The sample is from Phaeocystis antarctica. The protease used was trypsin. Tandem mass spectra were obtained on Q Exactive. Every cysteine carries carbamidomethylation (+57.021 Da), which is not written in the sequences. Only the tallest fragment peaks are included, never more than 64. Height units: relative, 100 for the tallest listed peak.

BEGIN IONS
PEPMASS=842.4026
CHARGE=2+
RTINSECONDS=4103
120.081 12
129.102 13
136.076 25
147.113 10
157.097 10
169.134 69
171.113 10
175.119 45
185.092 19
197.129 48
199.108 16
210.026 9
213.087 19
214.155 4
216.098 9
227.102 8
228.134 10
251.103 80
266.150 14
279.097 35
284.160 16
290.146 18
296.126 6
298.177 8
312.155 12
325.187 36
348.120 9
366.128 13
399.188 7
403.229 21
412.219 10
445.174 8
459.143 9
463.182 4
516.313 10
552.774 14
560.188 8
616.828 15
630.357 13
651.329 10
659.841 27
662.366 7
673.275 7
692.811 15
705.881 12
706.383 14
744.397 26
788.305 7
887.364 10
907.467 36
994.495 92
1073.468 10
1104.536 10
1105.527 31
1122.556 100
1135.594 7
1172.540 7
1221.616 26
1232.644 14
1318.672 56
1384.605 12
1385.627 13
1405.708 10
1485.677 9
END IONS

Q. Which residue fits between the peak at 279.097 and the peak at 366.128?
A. Measured gap 87.031 versus residue mass 87.032: a match to serine (S).

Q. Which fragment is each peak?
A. 175.12 = y1, 290.15 = y2, 403.23 = y3, 516.31 = y4, 630.36 = y5, 744.40 = y6, 907.47 = y7, 994.50 = y8, 1122.56 = y9, 1221.62 = y10, 1318.67 = y11, 659.84 = y11++, 1405.71 = y12, 279.10 = b2, 366.13 = b3, 463.18 = b4, 1104.54 = y9-H2O, 1105.53 = y9-NH3, 552.77 = y9-H2O++, 651.33 = y11-NH3++, 348.12 = b3-H2O, 445.17 = b4-H2O, 251.10 = a2, 157.10 = internal SP-CO, 169.13 = internal PV-CO, 185.09 = internal SP, 197.13 = internal PV, 216.10 = internal QS, 228.13 = internal VQ, 266.15 = internal SPV-H2O, 284.16 = internal SPV, 325.19 = internal PVQ, 412.22 = internal SPVQ, 136.08 = immonium Y

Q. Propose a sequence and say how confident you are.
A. DYSPVQSYNNLLDR
Estimated probability: 99%
Runners-up: n/a

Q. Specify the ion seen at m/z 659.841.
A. That peak, m/z 659.841, is y11++: the last 11 residues (PVQSYNNLLDR), charge 2+.

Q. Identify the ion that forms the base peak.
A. m/z 1122.556, ion y9, the last 9 residues (QSYNNLLDR), charge 1+.

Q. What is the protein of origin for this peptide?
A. Photosystem I P700 chlorophyll a apoprotein A1 (psaA, G9FI90), residues 416 to 429.

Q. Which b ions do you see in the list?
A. b2, b3 and b4.